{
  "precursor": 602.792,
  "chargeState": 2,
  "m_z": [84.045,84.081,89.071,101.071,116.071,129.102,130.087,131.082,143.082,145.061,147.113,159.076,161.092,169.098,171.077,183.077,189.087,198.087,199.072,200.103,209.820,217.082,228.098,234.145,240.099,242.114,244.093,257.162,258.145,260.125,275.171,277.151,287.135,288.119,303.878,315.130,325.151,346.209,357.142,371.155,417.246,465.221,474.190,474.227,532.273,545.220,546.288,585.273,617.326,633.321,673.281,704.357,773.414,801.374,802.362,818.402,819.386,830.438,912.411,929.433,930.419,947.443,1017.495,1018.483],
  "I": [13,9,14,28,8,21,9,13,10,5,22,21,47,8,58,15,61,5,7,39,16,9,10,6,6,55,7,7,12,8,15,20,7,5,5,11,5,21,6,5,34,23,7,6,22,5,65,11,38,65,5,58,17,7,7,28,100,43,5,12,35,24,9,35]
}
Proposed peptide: ASSEGGVAPGTSGK, probability 0.90
Molecular formula: C48H81N15O21 | Backbone bonds with an ion: 6 of 13 | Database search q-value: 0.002 | Source protein: CARDB domain-containing protein (NVIE_028570, A0A060HUM0) | Protein's organism: Nitrososphaera viennensis | Specificity: one end was not made by the enzyme | Order taken from the database: A1-S2, S3-E4, G6-V7, P9-G13
Ions assigned: y1 (147.113); y6 (546.288); y7 (617.326); y9 (773.414); y10 (830.438); b2 (159.076); y1-H2O (129.102); y1-NH3 (130.087); b3-H2O (228.098); b4-H2O (357.142); a2 (131.082); immonium E-H2O (84.045); immonium K-NH3 (84.081)

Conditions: The sample was prepared from Nitrososphaera viennensis EN76. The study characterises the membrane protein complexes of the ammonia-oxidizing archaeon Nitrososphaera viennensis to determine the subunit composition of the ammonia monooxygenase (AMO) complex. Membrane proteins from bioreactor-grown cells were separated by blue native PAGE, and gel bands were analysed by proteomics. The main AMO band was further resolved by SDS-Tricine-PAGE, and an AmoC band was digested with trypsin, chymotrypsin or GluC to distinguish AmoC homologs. Enzyme: trypsin. Data were collected on Q Exactive HF. Charge deconvolution was applied to those fragments whose charge was readable.